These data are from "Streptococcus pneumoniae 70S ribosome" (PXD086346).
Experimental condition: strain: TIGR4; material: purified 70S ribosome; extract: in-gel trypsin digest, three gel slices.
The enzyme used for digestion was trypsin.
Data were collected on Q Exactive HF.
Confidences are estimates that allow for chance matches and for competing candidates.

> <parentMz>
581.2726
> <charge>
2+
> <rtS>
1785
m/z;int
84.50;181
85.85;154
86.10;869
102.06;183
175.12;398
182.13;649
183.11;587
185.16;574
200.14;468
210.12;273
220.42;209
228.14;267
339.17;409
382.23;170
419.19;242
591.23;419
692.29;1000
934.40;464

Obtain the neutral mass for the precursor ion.
1160.531 Da = 2 × (m/z − 1.00728).

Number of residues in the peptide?
Peptide length = 10 residues.

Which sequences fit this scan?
{"QVEITGDEDR": "99%"}

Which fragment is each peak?
86.10 is imm L/I | 102.06 is imm E | 175.12 is y1+ | 200.14 is a2+ | 210.12 is b2-H2O+ | 228.14 is b2+ | 339.17 is b3-H2O+ | 419.19 is y3+ | 591.23 is y5+ | 692.29 is y6+ | 934.40 is y8+

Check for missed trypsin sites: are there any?
No missed cleavages.

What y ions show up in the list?
y1, y3, y5, y6 and y8.

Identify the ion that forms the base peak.
For m/z 692.29, the assignment is y6+: the last 6 residues (TGDEDR), charge 1+.

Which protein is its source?
Aspartate--ammonia ligase (asnA, Q97NQ0), residues 264 to 273.